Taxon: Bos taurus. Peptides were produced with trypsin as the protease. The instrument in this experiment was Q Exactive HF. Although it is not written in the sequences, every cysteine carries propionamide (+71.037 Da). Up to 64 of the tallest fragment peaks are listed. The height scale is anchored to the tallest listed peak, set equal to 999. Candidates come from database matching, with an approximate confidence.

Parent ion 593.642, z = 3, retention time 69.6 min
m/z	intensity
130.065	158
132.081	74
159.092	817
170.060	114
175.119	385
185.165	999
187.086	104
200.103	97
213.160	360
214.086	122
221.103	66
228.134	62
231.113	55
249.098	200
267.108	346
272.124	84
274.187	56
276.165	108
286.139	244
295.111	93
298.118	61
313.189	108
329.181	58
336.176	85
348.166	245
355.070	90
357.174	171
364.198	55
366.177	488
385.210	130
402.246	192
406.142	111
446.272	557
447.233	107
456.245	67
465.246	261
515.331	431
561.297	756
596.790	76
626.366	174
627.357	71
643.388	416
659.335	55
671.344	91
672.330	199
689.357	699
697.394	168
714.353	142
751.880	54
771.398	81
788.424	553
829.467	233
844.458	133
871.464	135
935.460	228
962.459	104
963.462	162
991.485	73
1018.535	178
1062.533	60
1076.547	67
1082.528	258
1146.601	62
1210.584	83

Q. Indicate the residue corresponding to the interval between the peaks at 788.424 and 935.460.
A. The separation is 147.036, consistent with methionine (M) with oxidation at residue mass 147.035.

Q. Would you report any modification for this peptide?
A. Yes, the peptide has oxidation on M9 and deamidation on N12.

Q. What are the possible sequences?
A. {"IVGDLAQFM[Oxidation]VQN[Deamidated]GLTR": "99%"}

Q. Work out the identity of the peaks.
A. {"y1": 175.119, "a2": 185.165, "AQ internal": 200.103, "b2": 213.160, "VQ internal": 228.134, "VGD internal": 272.124, "y2": 276.165, "GDL internal": 286.139, "FM[Oxidation] internal": 295.111, "LAQ internal": 313.189, "y6-H2O++": 336.176, "GDLA internal": 357.174, "b4": 385.210, "y4": 446.272, "y5": 561.297, "y10-H2O++": 596.790, "y6-H2O": 671.344, "y6-NH3": 672.330, "y6": 689.357, "b7": 697.394, "y7-NH3": 771.398, "y7": 788.424, "b8": 844.458, "y8-CH4SO": 871.464, "y8": 935.460, "b9": 991.485, "y9-CH4SO": 1018.535, "y9": 1082.528, "y10": 1210.584}

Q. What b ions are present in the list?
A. b2, b4, b7, b8 and b9.

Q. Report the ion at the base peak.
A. The annotation at m/z 185.165 is a2, which stands for the first 2 residues (IV), charge 1+, minus CO.